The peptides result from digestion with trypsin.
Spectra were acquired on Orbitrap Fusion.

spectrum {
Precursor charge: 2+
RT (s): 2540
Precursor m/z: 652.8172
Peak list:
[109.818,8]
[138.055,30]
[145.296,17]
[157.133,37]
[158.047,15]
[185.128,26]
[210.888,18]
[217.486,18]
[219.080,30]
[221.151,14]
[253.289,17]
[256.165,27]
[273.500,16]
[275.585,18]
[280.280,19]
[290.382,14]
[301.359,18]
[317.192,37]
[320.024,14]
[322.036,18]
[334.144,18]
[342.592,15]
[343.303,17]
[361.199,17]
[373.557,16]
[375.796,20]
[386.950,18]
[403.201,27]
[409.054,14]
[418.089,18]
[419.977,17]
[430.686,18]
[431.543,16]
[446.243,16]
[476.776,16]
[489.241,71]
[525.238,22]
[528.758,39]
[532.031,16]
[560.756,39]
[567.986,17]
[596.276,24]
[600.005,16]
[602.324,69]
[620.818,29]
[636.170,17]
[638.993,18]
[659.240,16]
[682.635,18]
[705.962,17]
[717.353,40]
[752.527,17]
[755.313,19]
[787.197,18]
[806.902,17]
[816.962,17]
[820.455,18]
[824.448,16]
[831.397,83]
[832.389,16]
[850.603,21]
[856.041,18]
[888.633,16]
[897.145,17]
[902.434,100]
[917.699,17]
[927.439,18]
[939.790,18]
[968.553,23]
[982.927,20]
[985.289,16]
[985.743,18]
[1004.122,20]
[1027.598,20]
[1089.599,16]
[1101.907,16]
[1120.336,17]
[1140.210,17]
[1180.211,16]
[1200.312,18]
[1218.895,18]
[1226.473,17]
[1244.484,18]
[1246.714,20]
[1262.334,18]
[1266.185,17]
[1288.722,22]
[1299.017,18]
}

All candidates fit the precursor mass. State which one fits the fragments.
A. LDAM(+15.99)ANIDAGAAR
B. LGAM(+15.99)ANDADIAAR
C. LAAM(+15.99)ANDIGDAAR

The answer is C, LAAM(+15.99)ANDIGDAAR. Matches (b and y ions) = 2 for A, 2 for B and 12 for C.

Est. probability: 99%
Annotation: 902.434 is y9, 831.397 is y8, 489.241 is y5, 602.324 is y6, 717.353 is y7, 528.758 is y11-CH4SO^2, 560.756 is y11^2, 317.192 is y3, 157.133 is a2, 620.818 is parent-CH4SO^2, 256.165 is b3, 403.201 is b4, 185.128 is b2, 596.276 is y12^2, 525.238 is y10^2